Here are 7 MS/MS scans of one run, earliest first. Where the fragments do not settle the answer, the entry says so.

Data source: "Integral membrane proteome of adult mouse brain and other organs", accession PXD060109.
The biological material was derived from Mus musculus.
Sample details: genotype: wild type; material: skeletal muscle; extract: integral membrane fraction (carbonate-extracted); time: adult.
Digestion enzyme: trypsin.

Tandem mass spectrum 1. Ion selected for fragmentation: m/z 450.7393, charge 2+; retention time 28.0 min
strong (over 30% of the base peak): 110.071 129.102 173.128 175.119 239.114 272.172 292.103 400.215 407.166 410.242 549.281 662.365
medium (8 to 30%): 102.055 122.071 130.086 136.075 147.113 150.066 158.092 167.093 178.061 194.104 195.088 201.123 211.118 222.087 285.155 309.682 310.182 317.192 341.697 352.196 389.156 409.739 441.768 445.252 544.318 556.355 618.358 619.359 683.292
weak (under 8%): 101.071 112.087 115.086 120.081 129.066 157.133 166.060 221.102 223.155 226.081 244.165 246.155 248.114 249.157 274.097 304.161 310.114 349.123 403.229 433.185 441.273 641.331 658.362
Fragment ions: 175.119 y1 +R; 549.281 y4 +C[Propionamide]VT; 662.365 y5 +I; 400.215 y6(2+) +H; 239.114 b2 +TH; 352.196 b3 +I; 158.092 y1-NH3; 221.102 b2-H2O; 211.118 a2; 110.071 immonium H; 112.087 immonium R-NH3
Ranked matches: {"THIC[Propionamide]VTR": "65%"}

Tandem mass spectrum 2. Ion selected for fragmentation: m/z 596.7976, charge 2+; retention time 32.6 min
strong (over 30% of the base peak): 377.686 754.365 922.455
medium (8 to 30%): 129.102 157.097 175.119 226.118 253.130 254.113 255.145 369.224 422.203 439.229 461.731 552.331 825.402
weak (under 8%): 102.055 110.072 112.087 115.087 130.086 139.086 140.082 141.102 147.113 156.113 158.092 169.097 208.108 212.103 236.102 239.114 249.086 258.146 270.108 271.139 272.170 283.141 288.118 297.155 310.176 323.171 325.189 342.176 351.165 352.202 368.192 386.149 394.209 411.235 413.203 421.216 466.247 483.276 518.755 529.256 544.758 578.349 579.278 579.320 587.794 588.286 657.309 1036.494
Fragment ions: 175.119 y1 +R; 272.170 y2 +P; 369.224 y3 +P; 529.256 y4 +C[Carbamidomethyl]; 657.309 y5 +Q; 754.365 y6 +P; 377.686 y6(2+); 825.402 y7 +A; 413.203 y7(2+); 922.455 y8 +P; 461.731 y8(2+); 1036.494 y9 +N; 518.755 y9(2+); 157.097 b1 +[Formyl]-K; 271.139 b2 +N; 368.192 b3 +P; 439.229 b4 +A; 158.092 y1-NH3; 255.145 y2-NH3; 253.130 b2-H2O; 254.113 b2-NH3; 351.165 b3-NH3; 421.216 b4-H2O; 422.203 b4-NH3; 129.102 a1; 411.235 a4; 587.794 p-H2O(2+); 588.286 p-NH3(2+); 141.102 PA-CO internal; 169.097 PA internal; 212.103 NP internal; 226.118 PQ internal; 283.141 NPA internal; 297.155 APQ internal; 386.149 PQC[Carbamidomethyl] internal; 394.209 PAPQ internal; 112.087 immonium R-NH3
Ranked matches: {"[Formyl]-KNPAPQC[Carbamidomethyl]PPR": "90%"}
Backbone bonds with an ion: 9 of 9

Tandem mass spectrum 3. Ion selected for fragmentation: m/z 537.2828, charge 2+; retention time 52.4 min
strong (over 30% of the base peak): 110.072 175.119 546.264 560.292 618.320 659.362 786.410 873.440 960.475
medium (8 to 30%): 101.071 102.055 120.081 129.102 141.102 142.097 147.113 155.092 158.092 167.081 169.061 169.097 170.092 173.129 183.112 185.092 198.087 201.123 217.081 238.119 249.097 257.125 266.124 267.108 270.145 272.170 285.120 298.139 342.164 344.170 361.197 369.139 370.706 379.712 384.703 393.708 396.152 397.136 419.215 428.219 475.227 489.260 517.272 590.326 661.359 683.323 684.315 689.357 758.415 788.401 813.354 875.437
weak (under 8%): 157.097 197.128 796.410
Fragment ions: 175.119 y1 +R; 517.272 y4 +LNS[Formyl]; 618.320 y5 +T; 689.357 y6 +A; 786.410 y7 +P; 393.708 y7(2+); 873.440 y8 +S; 960.475 y9 +S; 201.123 b2 +LS; 158.092 y1-NH3; 384.703 y7-H2O(2+); 428.219 y8-H2O(2+); 183.112 b2-H2O; 270.145 b3-H2O; 173.129 a2
Ranked matches: {"LSSPATLNS[Formyl]R": "85%"}
Backbone bonds with an ion: 7 of 9

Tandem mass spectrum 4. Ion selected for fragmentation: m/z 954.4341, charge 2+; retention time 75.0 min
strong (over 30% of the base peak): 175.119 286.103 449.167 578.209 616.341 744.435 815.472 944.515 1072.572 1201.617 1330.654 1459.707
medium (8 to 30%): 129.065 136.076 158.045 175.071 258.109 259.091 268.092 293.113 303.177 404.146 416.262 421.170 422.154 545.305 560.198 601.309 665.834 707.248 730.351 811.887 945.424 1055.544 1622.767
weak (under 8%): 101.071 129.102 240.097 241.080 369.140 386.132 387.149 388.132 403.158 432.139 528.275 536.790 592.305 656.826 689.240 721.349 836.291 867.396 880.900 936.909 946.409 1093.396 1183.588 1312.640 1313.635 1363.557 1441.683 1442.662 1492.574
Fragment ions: 175.119 y1 +R; 303.177 y2 +Q; 416.262 y3 +L; 545.305 y4 +E; 616.341 y5 +A; 744.435 y6 +K; 815.472 y7 +A; 944.515 y8 +E; 1072.572 y9 +Q; 536.790 y9(2+); 1201.617 y10 +E; 601.309 y10(2+); 1330.654 y11 +E; 665.834 y11(2+); 1459.707 y12 +E; 730.351 y12(2+); 1622.767 y13 +Y; 811.887 y13(2+); 158.045 b1 +[Formyl]-E; 286.103 b2 +Q; 449.167 b3 +Y; 578.209 b4 +E; 707.248 b5 +E; 836.291 b6 +E; 1093.396 b8 +QE; 1363.557 b11 +AKA; 528.275 y4-NH3; 1055.544 y9-NH3; 592.305 y10-H2O(2+); 1312.640 y11-H2O; 1313.635 y11-NH3; 656.826 y11-H2O(2+); 1441.683 y12-H2O; 1442.662 y12-NH3; 721.349 y12-H2O(2+); 867.396 y14-NH3(2+); 268.092 b2-H2O; 432.139 b3-NH3; 560.198 b4-H2O; 689.240 b5-H2O; 258.109 a2; 421.170 a3; 945.424 p-H2O(2+); 241.080 EE-H2O internal; 259.091 EE internal; 293.113 YE internal; 369.140 EEQ-H2O internal; 387.149 EEQ internal; 388.132 EEE internal; 404.146 YEE-H2O internal; 422.154 YEE internal; 101.071 immonium Q; 136.076 immonium Y
Ranked matches: {"[Formyl]-EQYEEEQEAKAELQR": "90%"}
Backbone bonds with an ion: 14 of 14

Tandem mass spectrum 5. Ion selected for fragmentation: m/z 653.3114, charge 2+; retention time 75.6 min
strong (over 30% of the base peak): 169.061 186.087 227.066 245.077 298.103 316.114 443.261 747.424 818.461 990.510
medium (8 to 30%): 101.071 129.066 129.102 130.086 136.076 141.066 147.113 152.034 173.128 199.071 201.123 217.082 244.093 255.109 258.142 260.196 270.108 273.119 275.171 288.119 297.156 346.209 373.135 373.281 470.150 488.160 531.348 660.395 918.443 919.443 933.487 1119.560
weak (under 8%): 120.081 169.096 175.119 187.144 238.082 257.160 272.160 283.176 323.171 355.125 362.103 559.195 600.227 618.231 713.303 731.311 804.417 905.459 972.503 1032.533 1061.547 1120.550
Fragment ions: 147.113 y1 +K; 260.196 y2 +L; 373.281 y3 +L; 531.348 y5 +SA; 660.395 y6 +E; 747.424 y7 +S; 818.461 y8 +A; 933.487 y9 +D; 990.510 y10 +G; 1061.547 y11 +A; 245.077 b2 +[Formyl]-DT; 316.114 b3 +A; 373.135 b4 +G; 488.160 b5 +D; 559.195 b6 +A; 129.102 y1-H2O; 130.086 y1-NH3; 972.503 y10-H2O; 227.066 b2-H2O; 298.103 b3-H2O; 355.125 b4-H2O; 470.150 b5-H2O; 217.082 a2; 288.119 a3; 101.071 AG-CO internal; 129.066 AG internal; 244.093 AGD internal; 272.160 SAL internal
Ranked matches: {"[Formyl]-DTAGDASESALLK": "75%", "DT[Formyl]AGDASESALLK": "10%"}

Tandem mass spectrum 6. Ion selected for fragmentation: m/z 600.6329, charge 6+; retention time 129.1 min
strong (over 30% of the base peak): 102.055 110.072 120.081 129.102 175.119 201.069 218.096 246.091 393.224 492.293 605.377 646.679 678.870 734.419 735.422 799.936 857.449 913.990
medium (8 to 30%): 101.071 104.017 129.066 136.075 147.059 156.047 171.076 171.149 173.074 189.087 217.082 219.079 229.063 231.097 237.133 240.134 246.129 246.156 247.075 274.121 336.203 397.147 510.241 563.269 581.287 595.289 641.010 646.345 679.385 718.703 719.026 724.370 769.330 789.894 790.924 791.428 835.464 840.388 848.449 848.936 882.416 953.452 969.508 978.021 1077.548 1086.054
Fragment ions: nothing assigned
Ranked matches: no confident match

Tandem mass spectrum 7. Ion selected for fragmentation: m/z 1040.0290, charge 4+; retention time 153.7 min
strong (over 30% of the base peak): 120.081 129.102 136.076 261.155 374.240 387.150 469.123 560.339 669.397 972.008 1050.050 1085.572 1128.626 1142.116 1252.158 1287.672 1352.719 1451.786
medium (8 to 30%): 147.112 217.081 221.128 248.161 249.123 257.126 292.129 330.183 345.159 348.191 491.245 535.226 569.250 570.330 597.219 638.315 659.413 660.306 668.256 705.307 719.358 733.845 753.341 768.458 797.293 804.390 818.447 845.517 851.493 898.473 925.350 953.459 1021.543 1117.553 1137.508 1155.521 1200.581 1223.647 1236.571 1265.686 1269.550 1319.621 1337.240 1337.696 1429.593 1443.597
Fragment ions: 147.112 y1 +K; 261.155 y2 +N; 374.240 y3 +L; 560.339 y5 +SV; 659.413 y6 +V; 845.517 y8 +SV; 1128.626 y11 +PAD; 1265.686 y12 +H; 1352.719 y13 +S; 1451.786 y14 +V; 818.447 y16(2+) +AI; 898.473 y17(2+) +C[Carbamidomethyl]; 972.008 y18(2+) +F; 1021.543 y19(2+) +V; 1050.050 y20(2+) +G; 1085.572 y21(2+) +A; 1142.116 y22(2+) +I; 1223.647 y23(2+) +Y; 1252.158 y24(2+) +G; 1287.672 y25(2+) +A; 217.081 b2 +SE; 469.123 b4 +C[Trioxidation]T; 597.219 b5 +K; 668.256 b6 +A; 797.293 b7 +E; 925.350 b8 +Q; 1137.508 b10 +LV; 1236.571 b11 +V; 129.102 y1-H2O; 1319.621 b12-H2O; 660.306 b12-H2O(2+); 733.845 b13-H2O(2+); 221.128 TF-CO internal; 249.123 TF internal; 292.129 AGY internal; 330.183 VTF-H2O internal; 345.159 C[Carbamidomethyl]AI internal; 348.191 VTF internal; 120.081 immonium F; 136.076 immonium Y
Ranked matches: {"SEC[Trioxidation]TKAEQLVVTFVAGYIAGVFC[Carbamidomethyl]AIVSHPADSVVSVLNK": "60%"}